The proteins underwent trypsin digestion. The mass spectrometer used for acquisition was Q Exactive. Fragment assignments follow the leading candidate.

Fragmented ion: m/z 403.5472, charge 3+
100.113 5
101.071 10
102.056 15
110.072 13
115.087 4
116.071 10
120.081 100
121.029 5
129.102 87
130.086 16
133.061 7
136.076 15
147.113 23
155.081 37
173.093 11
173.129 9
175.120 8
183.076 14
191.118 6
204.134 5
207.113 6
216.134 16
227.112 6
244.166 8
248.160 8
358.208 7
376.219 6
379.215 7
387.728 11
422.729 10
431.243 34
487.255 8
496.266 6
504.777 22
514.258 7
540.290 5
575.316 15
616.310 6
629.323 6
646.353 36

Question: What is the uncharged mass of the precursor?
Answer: 1207.620 Da; that is (m/z − 1.00728) times 3.

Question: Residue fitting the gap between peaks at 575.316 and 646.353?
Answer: Gap 71.037: alanine (A), residue mass 71.037.

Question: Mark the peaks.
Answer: imm Q (101.07), a1 (102.06), y2-NH3²⁺ (116.07), imm F (120.08), y1-H2O (129.10), y1-NH3 (130.09), y1 (147.11), a2 (173.09), b2-H2O (183.08), int(SK) (216.13), y2 (248.16), y3-H2O (358.21), y3 (376.22), y7-NH3²⁺ (379.22), y7²⁺ (387.73), y8-NH3²⁺ (422.73), y8²⁺ (431.24), y4-NH3 (487.26), y9-NH3²⁺ (496.27), y9²⁺ (504.78), y10²⁺ (540.29), y5 (575.32), b6-H2O (616.31), y6-NH3 (629.32), y6 (646.35)

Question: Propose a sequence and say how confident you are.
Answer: EAFSKAAQQTK
Confidence: 99%

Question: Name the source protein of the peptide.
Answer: Aquaporin-4 (Aqp4, P55088), residues 264 to 274.

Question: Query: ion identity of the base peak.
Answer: The peak at m/z 120.081 is assigned to imm F, which represents the immonium ion of phenylalanine.